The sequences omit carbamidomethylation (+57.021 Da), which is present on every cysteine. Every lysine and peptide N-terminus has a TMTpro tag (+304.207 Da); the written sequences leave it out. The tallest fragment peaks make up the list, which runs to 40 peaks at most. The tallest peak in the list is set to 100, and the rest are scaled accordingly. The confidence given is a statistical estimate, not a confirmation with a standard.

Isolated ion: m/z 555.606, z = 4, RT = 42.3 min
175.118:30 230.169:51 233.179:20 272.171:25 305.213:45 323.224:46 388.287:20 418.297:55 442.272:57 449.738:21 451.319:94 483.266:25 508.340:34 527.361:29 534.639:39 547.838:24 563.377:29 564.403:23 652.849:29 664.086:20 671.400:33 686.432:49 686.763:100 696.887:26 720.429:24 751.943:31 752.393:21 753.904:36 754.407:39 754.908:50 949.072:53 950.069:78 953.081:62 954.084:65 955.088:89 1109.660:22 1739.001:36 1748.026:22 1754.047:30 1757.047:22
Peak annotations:
  451.319 y1
  563.377 y4(2+)
  418.297 b1
  547.838 b4(2+)
  305.213 tag ion
Rank 1: IKEDKLEK 85% or LKEDKLEK 5%
Mods: only the fixed ones
Elemental formula: C76[13C]28H179N15[15N]8O27
Calculated monoisotopic mass: 2218.4043 Da

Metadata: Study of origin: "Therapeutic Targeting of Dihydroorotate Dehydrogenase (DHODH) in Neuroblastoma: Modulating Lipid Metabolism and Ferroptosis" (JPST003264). Origin (species): Homo sapiens. The sample: strain: SK-N-BE(2)C; material: cells; medium: DMEM with 10% fetal bovine serum; mixed conditions: Regorafenib vs DMSO vehicle, DHODH shRNA knockdown vs LacZ control; fraction: fraction 7. Digestion enzyme: trypsin. Fragmentation was carried out by HCD, with Orbitrap Fusion Lumos as the instrument.